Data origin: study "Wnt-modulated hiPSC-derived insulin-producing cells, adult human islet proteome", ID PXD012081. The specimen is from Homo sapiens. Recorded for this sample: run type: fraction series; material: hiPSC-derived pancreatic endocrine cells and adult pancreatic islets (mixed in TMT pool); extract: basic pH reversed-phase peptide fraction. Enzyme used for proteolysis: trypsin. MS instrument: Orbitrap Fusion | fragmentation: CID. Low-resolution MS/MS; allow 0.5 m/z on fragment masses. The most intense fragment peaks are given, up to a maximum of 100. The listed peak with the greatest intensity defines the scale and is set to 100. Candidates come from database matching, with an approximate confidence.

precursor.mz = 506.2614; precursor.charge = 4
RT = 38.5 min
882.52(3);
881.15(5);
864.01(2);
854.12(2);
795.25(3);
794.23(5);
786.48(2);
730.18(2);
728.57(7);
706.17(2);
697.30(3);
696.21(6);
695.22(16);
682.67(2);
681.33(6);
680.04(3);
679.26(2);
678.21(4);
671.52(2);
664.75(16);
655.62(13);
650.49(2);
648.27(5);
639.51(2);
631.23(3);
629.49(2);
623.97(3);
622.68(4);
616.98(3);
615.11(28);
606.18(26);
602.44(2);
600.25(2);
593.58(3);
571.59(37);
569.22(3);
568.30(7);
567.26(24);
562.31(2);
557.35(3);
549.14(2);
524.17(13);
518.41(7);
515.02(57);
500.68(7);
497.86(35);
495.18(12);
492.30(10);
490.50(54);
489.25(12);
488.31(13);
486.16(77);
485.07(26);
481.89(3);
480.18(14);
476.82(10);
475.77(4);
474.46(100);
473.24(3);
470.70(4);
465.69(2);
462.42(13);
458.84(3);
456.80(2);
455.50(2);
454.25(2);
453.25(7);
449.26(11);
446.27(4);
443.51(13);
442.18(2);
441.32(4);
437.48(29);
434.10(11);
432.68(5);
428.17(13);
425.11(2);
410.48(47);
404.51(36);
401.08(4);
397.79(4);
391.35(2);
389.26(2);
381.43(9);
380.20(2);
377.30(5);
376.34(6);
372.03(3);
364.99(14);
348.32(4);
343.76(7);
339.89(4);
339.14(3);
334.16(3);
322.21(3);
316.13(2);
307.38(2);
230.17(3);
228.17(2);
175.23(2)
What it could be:
1. (tmt)-NRLDYHISVQNMM(ox)R, probability 0.75
2. (tmt)-NRLDYHISVQNM(ox)MR, probability 0.25
The doubt is over which residue is modified.
From protein: ATP synthase peripheral stalk subunit b, mitochondrial (ATP5PB, P24539)
Position in protein: 195-208
Species: Homo sapiens
Matched peaks for the first candidate: b10^3 = 486.16 | b6^2 = 515.02 | b8^3 = 410.48 | b7^2 = 571.59 | y8^2 = 497.86 | b8^2 = 615.11 | y4 = 567.26 | b9^2 = 664.75 | y5 = 695.22 | b4^2 = 364.99 | b11^3 = 524.17 | b9^3 = 443.51 | b9-H2O^2 = 655.62 | b7^3 = 381.43 | y3 = 453.25 | y4 M+1 = 568.30 | y5 M+1 = 696.21 | y6 = 794.23 | y7^2 = 441.32 | y2 = 322.21 | y6 M+1 = 795.25 | y1 = 175.23 | y3 M+1 = 454.25